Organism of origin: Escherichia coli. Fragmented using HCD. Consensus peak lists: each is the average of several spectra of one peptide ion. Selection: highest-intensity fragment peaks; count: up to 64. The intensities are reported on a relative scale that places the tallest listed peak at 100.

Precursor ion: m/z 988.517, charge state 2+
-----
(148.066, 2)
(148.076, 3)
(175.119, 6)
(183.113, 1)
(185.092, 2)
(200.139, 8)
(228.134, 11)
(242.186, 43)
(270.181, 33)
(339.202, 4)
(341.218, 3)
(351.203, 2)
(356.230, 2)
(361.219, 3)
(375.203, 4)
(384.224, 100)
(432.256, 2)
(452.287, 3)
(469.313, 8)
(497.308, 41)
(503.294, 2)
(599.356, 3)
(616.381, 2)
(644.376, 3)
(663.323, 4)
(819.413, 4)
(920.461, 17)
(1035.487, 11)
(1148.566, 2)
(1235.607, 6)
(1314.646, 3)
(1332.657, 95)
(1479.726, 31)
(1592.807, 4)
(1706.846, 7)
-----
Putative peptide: (cam)-VLNIFPSIDTGVC(cam)AASVR
Match probability: 99%
PTMs: carbamidomethylation on the N-terminus and carbamidomethylation on C13 | Share of listed intensity explained: 96% | From protein: Thiol peroxidase (tpx, P0A862) | Position in protein: 49-66 | Residues the ladder does not order: V1-L2, G11-V12, S16-V17
Interpreted peaks:
y1: 175.119
internal-PS: 185.092
internal-LN-28: 200.139
internal-LN: 228.134
a2: 242.186
b2: 270.181
internal-LNI: 341.218
a3: 356.230
y3: 361.219
internal-NIF: 375.203
b3: 384.224
y4: 432.256
a4: 469.313
b4: 497.308
y5: 503.294
a5: 616.381
b5: 644.376
y6: 663.323
y8: 819.413
y9: 920.461
y10: 1035.487
y11: 1148.566
y12: 1235.607
y13-18: 1314.646
y13: 1332.657
y14: 1479.726
y15: 1592.807
y16: 1706.846